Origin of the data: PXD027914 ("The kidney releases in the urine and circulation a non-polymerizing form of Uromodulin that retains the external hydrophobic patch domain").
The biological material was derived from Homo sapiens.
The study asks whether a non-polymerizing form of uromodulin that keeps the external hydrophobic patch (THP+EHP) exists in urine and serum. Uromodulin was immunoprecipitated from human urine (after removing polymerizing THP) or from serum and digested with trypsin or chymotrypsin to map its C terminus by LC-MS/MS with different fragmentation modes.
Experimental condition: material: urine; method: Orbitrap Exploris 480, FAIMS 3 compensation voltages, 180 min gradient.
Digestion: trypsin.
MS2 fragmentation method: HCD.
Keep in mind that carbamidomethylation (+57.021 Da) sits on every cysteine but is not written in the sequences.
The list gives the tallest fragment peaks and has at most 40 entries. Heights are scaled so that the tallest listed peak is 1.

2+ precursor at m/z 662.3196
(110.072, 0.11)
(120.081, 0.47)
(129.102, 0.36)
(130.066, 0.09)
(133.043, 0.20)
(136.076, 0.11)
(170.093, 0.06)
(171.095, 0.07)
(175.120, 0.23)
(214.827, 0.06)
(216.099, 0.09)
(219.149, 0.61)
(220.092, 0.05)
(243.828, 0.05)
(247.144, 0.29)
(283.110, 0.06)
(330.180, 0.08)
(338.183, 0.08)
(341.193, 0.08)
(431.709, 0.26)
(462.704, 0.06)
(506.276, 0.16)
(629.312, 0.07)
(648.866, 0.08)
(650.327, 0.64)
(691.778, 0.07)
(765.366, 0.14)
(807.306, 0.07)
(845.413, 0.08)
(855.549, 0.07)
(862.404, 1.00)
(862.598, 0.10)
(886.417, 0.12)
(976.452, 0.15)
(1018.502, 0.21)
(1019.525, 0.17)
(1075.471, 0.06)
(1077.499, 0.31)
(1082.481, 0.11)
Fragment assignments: y1+ +R at 175.120 | y2+ +Y at 338.183 | y4+ +PA at 506.276 | y6+ +GS at 650.327 | y8+ +PD at 862.404 | y8++ at 431.709 | y9+ +N at 976.452 | y10+ +T at 1077.499 | b2+ +FV at 247.144 | b3-H2O+ at 330.180 | a2+ at 219.149 | int(TN) at 216.099 | F immonium at 120.081 | Y immonium at 136.076
Plausible peptides:
  FVTNPDGSPAYR	confident
Elemental formula: C59H86N16O19
Calculated monoisotopic mass: 1322.6255 Da
Mass error: -0.7 ppm
Backbone bonds with an ion: 7 of 11